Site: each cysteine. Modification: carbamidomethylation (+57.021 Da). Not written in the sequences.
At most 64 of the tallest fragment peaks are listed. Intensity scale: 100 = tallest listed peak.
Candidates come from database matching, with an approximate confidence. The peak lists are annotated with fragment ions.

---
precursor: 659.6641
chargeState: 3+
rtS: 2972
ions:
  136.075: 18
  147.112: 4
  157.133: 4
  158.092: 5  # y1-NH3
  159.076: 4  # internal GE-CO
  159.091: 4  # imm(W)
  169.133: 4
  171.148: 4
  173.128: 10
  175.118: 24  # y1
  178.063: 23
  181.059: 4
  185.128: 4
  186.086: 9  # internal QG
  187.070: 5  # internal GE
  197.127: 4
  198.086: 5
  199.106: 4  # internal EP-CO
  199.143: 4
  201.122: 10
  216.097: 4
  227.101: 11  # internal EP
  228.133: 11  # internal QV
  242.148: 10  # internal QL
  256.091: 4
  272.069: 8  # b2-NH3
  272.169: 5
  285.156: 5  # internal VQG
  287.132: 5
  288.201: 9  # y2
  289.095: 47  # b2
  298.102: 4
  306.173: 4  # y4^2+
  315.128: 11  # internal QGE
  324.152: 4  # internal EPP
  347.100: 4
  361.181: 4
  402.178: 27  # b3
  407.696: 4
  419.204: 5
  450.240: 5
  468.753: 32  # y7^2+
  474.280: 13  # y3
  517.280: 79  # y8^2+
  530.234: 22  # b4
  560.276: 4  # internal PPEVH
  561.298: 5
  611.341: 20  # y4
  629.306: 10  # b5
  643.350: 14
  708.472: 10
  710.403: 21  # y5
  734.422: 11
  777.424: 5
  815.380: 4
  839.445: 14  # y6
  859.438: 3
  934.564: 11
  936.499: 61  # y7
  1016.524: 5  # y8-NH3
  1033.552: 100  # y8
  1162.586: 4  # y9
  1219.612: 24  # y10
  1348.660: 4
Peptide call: CQLQVQGEPPEVHWLR picked at isotope +1 (0.85); CQLQVQ(deam)GEPPEVHWLR (0.05)
A deamidated peptide is hard to tell from a heavier isotope of the unmodified one.
PTMs: only the fixed ones; Theoretical neutral mass: 1974.9734 Da; Matched intensity: 75%; Backbone bonds with an ion: 14 of 15; Protein: Tyrosine-protein kinase receptor UFO (AXL, P30530); Species: Homo sapiens; Measured neutral mass: 1975.970 Da (M+1 peak); Residues the ladder does not order: C1-Q2

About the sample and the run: The sample was sourced from Homo sapiens. Sample conditions: material: urine; method: MStern blot, Q Exactive, 75 min gradient, DDA. enzyme=trypsin. Frag. method: HCD.